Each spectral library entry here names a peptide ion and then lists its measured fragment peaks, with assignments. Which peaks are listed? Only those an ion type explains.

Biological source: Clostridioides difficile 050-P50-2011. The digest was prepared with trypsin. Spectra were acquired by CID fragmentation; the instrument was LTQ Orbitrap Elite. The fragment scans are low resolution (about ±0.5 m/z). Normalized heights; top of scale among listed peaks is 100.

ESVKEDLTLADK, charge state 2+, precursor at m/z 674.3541
262.16 (2) (y2)
298.16 (1) (b3-H2O)
333.20 (3) (y3)
446.33 (3) (y4)
516.86 (7) (y9++)
547.38 (3) (y5)
555.28 (2) (b5-H2O)
566.45 (6) (y10++)
610.05 (8) (y11++)
660.42 (6) (y6)
661.44 (2) (y6 isotope)
665.51 (100) (precursor-H2O++)
688.37 (1) (b6)
775.38 (6) (y7)
776.53 (2) (y7 isotope)
884.51 (1) (b8-H2O)
886.53 (2) (y8-H2O)
904.52 (15) (y8)
905.46 (7) (y8 isotope)
1032.59 (5) (y9)
1033.67 (3) (y9 isotope)
1068.60 (1) (b10-H2O)
1086.62 (2) (b10)
1183.61 (2) (b11-H2O)
Est. probability: 0.99

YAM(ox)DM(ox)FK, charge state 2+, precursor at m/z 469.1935
207.13 (15) (a2)
235.13 (14) (b2)
343.19 (8) (y5-H2O++)
382.30 (10) (b3)
387.81 (8) (y6++)
441.29 (10) (y3)
460.44 (100) (precursor-H2O++)
556.41 (15) (y4)
703.37 (46) (y5)
704.43 (14) (y5 isotope)
774.47 (15) (y6)
Est. probability: 0.95